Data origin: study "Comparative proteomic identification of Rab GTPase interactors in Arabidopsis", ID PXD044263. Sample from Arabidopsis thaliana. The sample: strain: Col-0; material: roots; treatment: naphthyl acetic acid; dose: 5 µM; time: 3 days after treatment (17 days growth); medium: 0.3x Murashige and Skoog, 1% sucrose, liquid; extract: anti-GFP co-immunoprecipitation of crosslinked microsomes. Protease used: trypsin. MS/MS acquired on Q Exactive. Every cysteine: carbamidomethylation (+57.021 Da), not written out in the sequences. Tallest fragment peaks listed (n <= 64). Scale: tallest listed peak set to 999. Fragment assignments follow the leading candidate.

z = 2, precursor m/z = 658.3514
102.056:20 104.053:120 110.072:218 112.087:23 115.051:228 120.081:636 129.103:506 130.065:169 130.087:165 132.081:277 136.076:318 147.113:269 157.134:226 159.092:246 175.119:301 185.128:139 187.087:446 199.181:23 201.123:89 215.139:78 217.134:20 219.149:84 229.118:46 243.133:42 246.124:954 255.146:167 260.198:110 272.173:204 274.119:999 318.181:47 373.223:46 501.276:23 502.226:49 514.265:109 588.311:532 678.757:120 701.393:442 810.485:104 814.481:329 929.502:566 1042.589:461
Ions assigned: [(175.119, "y1 +R"), (272.173, "y2 +P"), (373.223, "y3 +T"), (501.276, "y4 +Q"), (588.311, "y5 +S"), (701.393, "y6 +L"), (814.481, "y7 +L"), (929.502, "y8 +D"), (1042.589, "y9 +L"), (274.119, "b2 +SW"), (502.226, "b4 +LD"), (255.146, "y2-NH3"), (246.124, "a2"), (201.123, "internal LS"), (229.118, "internal LD"), (112.087, "R-NH3 immonium"), (159.092, "W immonium")]
Rank 1: SWLDLLSQTPR
Chance of being right: 99%
Modifications: none | Molecular formula: C59H94N16O18 | Mass error: -3.8 ppm | Backbone bonds with an ion: 9 of 10 | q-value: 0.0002 | Precursor neutral mass: 1314.688 Da